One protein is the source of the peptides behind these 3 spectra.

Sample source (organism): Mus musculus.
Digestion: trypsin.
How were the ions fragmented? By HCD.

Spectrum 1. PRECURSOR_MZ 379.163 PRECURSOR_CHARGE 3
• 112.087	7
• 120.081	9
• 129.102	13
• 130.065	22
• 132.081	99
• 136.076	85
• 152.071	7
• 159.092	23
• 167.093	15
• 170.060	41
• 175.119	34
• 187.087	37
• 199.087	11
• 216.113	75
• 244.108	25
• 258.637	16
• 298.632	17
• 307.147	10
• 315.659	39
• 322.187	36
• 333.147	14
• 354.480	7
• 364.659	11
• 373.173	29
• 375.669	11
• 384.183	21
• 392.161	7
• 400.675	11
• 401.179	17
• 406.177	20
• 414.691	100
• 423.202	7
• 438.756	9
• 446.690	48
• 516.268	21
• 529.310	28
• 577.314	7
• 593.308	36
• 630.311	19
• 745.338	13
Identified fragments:
y1 +R	175.119
y2 +F	322.187
y3 +H[Carbamidomethyl]	516.268
y3++	258.637
y4 +N	630.311
y4++	315.659
y5 +D	745.338
y5++	373.173
y6++ +M[Oxidation]	446.690
b2 +GW	244.108
y4-NH3++	307.147
y5-NH3++	364.659
y6-CH4SO++	414.691
a2	216.113
Imm-R-NH3	112.087
Imm-F	120.081
Imm-W	159.092
Possible identities:
#1 GWM[Oxidation]DNH[Carbamidomethyl]FR (good, 90%)

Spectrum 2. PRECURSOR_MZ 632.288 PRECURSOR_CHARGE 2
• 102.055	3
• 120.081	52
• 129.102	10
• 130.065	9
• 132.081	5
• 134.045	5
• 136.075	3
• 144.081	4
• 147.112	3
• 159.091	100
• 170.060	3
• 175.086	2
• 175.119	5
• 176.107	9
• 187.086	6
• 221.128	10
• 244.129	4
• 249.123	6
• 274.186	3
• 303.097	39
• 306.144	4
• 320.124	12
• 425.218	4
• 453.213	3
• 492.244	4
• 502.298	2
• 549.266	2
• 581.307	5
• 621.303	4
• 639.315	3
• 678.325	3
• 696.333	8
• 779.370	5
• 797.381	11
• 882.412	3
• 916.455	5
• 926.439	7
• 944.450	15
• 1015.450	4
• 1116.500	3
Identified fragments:
y1 +D	134.045
y2 +W	320.124
y8	1015.450
y9 +T	1116.500
b2 +FT	249.123
b4 +DK	492.244
b5 +F	639.315
b7 +TG	797.381
b8 +F	944.450
y7-H2O	882.412
b5-H2O	621.303
b7-H2O	779.370
b8-H2O	926.439
a2	221.128
a8	916.455
internal DK	244.129
internal FTG	306.144
internal FTGF	453.213
Imm-F	120.081
Imm-W	159.091
Possible identities:
#1 FTDKFTGFWD (good, 95%)

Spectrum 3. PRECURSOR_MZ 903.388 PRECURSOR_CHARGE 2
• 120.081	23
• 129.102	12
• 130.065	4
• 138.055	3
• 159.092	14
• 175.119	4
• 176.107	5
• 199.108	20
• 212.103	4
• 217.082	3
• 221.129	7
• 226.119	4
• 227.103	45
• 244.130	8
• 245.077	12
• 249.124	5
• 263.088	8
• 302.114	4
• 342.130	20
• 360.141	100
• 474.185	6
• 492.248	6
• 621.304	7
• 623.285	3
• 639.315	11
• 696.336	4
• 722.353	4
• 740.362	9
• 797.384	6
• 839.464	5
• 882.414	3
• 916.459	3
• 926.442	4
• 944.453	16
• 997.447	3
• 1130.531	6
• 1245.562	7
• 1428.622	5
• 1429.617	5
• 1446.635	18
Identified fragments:
y2 +ED	263.088
y3 +P	360.141
y4 +N	474.185
b2 +FT	249.124
b4 +DK	492.248
b5 +F	639.315
b6 +T	740.362
b7 +G	797.384
b8 +F	944.453
b9 +W	1130.531
b10 +D	1245.562
b10++	623.285
b12 +SN	1446.635
y2-H2O	245.077
y3-H2O	342.130
b5-H2O	621.304
b6-H2O	722.353
b8-H2O	926.442
b12-H2O	1428.622
b12-NH3	1429.617
a2	221.129
a8	916.459
internal PE-CO	199.108
internal NP	212.103
internal TD	217.082
internal PE	227.103
internal DK	244.130
internal WD	302.114
Imm-F	120.081
Imm-W	159.092
Possible identities:
#1 FTDKFTGFWDSNPED (firm, 99%)

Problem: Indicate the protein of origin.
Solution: Apolipoprotein C-III (Apoc3, P33622).

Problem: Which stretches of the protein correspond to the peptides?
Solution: GWMDNHFR (61-68), FTDKFTGFWD (77-86), FTDKFTGFWDSNPED (77-91).

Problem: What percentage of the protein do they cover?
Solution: 23 of 99 residues; coverage 23%.